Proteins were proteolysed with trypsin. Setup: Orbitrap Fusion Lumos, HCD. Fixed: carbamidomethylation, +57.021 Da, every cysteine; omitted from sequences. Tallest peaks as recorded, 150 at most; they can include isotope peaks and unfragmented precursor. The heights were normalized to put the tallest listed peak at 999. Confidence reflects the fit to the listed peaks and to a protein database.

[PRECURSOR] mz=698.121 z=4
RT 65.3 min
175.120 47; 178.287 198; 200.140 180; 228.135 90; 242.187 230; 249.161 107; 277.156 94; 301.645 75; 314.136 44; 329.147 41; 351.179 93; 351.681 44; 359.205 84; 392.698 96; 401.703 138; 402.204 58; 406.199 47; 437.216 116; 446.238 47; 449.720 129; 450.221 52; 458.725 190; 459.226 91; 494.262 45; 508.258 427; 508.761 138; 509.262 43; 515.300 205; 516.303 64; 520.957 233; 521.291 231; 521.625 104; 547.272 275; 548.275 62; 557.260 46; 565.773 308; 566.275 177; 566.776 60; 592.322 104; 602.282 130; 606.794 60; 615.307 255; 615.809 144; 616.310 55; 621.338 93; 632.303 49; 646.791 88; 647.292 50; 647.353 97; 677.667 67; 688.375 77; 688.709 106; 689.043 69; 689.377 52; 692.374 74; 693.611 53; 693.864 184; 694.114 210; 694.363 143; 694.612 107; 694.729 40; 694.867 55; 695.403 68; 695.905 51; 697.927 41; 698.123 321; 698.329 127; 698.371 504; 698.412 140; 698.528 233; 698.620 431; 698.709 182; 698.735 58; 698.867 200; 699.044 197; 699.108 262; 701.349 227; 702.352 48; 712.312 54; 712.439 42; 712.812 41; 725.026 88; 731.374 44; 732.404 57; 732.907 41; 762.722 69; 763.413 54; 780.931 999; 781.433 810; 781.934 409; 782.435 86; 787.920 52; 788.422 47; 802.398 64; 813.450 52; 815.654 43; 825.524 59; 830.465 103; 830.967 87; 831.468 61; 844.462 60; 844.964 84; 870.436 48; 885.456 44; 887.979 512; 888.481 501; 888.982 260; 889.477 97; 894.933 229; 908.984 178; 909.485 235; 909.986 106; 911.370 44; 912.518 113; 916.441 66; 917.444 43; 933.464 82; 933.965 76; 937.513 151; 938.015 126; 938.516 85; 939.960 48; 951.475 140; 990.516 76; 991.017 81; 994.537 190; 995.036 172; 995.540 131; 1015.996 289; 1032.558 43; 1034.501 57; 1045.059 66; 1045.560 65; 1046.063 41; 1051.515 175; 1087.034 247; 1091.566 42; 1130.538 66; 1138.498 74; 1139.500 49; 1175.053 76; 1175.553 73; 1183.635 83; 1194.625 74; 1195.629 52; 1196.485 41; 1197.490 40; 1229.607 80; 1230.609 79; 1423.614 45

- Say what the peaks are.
  y1 175.120
y3 359.205
y4 446.238
y11 1194.625
y12^2+ 647.353
y14^2+ 732.404
y15^2+ 780.931
y15^3+ 520.957
y16^2+ 830.465
y17^2+ 887.979
y17^3+ 592.322
y18^2+ 937.513
y20^2+ 1045.059
b6 602.282
b6^2+ 301.645
b7 701.349
b7^2+ 351.179
b8 802.398
b8^2+ 401.703
b9 916.441
b9^2+ 458.725
b10^2+ 508.258
b11 1130.538
b11^2+ 565.773
b12 1229.607
b12^2+ 615.307
b20^2+ 990.516
b3-H2O 314.136
b8-H2O^2+ 392.698
b9-H2O^2+ 449.720
b11-NH3^2+ 557.260
b12-NH3^2+ 606.794
parent-H2O^4+ 693.611
parent-NH3^4+ 693.864
parent^4+ 698.123
int(QV-CO) 200.140
int(QV) 228.135
int(NVD) 329.147
b7^2+ isotope 351.681
b8^2+ isotope 402.204
b9-H2O^2+ isotope 450.221
b9^2+ isotope 459.226
b10^2+ isotope 508.761
b10^2+ 2nd isotope 509.262
y15^3+ isotope 521.291
y15^3+ 2nd isotope 521.625
b11^2+ isotope 566.275
b11^2+ 2nd isotope 566.776
b12^2+ isotope 615.809
b12^2+ 2nd isotope 616.310
parent-NH3^4+ isotope 694.114
parent-NH3^4+ 2nd isotope 694.363
parent-NH3^4+ 3rd isotope 694.612
parent^4+ isotope 698.371
parent^4+ 2nd isotope 698.620
parent^4+ 3rd isotope 698.867
b7 isotope 702.352
y14^2+ isotope 732.907
y15^2+ isotope 781.433
y15^2+ 2nd isotope 781.934
y15^2+ 3rd isotope 782.435
y16^2+ isotope 830.967
y16^2+ 2nd isotope 831.468
y17^2+ isotope 888.481
y17^2+ 2nd isotope 888.982
y17^2+ 3rd isotope 889.477
b9 isotope 917.444
y18^2+ isotope 938.015
y18^2+ 2nd isotope 938.516
b20^2+ isotope 991.017
y20^2+ isotope 1045.560
y20^2+ 2nd isotope 1046.063
y11 isotope 1195.629
b12 isotope 1230.609

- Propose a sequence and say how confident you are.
  HHGAAQVTNVDVPGLVAELANHLSPSR
Probability correct: 0.99

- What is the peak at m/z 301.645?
  The m/z 301.645 peak is b6^2+, meaning the first 6 residues (HHGAAQ), charge 2+.

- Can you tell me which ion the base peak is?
  For m/z 780.931, the assignment is y15^2+: the last 15 residues (PGLVAELANHLSPSR), charge 2+.

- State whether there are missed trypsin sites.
  No.

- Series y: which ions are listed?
  y1, y3, y4, y11, y12, y14, y15, y16, y17, y18 and y20.